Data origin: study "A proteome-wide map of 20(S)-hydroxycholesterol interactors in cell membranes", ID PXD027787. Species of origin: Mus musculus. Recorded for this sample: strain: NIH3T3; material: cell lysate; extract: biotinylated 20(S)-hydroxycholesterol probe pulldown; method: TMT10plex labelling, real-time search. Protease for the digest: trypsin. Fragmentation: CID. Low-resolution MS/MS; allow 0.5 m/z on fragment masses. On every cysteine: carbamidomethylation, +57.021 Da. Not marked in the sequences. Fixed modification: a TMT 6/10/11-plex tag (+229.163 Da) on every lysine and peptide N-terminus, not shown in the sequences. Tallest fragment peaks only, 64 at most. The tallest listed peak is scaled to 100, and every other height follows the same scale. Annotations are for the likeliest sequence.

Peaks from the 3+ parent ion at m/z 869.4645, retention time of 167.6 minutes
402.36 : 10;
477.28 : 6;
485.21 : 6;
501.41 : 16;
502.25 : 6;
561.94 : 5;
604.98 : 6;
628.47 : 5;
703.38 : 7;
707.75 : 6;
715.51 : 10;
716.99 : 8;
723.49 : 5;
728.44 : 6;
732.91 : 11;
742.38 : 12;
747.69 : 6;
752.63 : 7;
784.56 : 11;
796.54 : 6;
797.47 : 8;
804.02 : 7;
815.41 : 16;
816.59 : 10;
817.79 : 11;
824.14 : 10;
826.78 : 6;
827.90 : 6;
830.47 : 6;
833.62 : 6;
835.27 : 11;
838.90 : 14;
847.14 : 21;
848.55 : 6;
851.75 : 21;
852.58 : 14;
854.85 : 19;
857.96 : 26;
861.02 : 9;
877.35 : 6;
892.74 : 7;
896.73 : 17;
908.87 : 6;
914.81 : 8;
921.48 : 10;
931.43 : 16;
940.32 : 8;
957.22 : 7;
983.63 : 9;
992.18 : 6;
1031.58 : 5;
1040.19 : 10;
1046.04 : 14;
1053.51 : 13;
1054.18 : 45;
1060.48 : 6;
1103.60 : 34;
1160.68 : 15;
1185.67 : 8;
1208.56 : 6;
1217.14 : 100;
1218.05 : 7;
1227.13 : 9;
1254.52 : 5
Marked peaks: 402.36: y3, 501.41: y4, 728.44: y6, 815.41: y7, 1031.58: b7, 1160.68: b8, 716.99: b11^2, 847.14: b13^2, 896.73: b14^2, 1053.51: b17^2, 1217.14: b20^2, 797.47: y7-H2O, 715.51: b4-H2O or y13-NH3^2, 502.25: y4 13C, 816.59: y7 13C
First choice: LYNIQGIEGQSMEVSNIVNIR (prob. 0.90)
Mods: only the fixed ones
Formula: C110[13C]4H189N30[15N]O36S
Precursor mass error: -0.8 ppm
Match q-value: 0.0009
Residues the ladder does not order: L1-I7, G9-S11, M12-E13, N16-I17, N19-I20